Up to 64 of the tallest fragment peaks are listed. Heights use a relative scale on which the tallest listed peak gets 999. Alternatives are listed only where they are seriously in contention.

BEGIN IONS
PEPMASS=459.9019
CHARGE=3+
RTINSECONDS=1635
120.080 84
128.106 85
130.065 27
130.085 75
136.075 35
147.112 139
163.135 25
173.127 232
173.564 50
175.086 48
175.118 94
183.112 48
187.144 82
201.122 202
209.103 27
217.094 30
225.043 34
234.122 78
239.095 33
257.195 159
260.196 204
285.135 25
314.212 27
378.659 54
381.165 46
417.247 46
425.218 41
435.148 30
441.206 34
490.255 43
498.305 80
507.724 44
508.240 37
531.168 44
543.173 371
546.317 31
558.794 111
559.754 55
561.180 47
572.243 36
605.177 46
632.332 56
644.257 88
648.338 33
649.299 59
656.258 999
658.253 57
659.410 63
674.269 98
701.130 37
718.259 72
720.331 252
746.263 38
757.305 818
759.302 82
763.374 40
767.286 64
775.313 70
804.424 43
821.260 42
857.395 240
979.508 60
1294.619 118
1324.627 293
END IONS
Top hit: NFHAVYRDDLK
Chance of being right: 90%
Alternatives: none found
Theoretical neutral mass: 1376.6837 Da | Mass error: +0.1 ppm | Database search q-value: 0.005 | Source protein: Protein S100-A8 (S100A8, P05109) | Neutral mass: 1376.684 Da | Cleavage: one end was not made by the enzyme
Peak labels: {"120.080": "imm(F)", "130.085": "y1-NH3", "136.075": "imm(Y)", "147.112": "y1", "234.122": "a2", "260.196": "y2", "381.165": "b3-H2O", "490.255": "y4", "558.794": "y9++", "559.754": "b9++", "632.332": "y10++", "979.508": "y8"}

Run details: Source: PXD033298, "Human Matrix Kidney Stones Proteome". Species: Homo sapiens. Experimental condition: material: kidney matrix stone; clinical group: nephrolithiasis; extract: guanidine HCl/EDTA protein extract, tryptic digest. Digest: trypsin. The mass spectrometer was Orbitrap Fusion.